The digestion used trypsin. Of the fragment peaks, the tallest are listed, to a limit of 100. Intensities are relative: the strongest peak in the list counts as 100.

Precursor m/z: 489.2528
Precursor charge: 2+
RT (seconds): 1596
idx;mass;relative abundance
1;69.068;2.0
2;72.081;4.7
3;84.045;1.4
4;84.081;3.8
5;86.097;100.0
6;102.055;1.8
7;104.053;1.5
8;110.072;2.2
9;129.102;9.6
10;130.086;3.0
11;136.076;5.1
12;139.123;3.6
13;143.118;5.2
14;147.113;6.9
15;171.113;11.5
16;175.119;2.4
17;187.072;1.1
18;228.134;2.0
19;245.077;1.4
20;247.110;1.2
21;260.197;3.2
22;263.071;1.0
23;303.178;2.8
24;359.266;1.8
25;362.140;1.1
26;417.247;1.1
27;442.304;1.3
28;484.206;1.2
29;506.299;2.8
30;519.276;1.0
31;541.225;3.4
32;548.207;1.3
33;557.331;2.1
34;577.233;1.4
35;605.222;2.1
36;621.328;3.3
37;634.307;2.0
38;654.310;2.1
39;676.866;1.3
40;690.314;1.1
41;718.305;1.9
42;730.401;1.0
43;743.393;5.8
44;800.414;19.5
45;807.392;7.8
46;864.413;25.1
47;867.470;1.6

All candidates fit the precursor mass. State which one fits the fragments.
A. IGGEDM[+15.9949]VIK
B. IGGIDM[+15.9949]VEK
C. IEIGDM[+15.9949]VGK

Selected: A, IGGEDM[+15.9949]VIK. Matching the b and y ions to the spectrum gives 10 for A, 5 for B and 2 for C.

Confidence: 0.99
Ions assigned: immonium V 72.081 | immonium E-18 84.045 | immonium K-17 84.081 | immonium L/I 86.097 | immonium E 102.055 | immonium M 104.053 | y1-18 129.102 | y1-17 130.086 | a2 143.118 | y1 147.113 | b2 171.113 | internal GE 187.072 | b3 228.134 | internal ED 245.077 | internal M[+15.9949]V 247.110 | y2 260.197 | internal DM[+15.9949] 263.071 | y3 359.266 | internal DM[+15.9949]V 362.140 | y4-64 442.304 | y4 506.299 | y5-64 557.331 | y5 621.328 | b7-64 654.310 | a7 690.314 | b7 718.305 | y7-64 743.393 | y8-64 800.414 | y7 807.392 | y8 864.413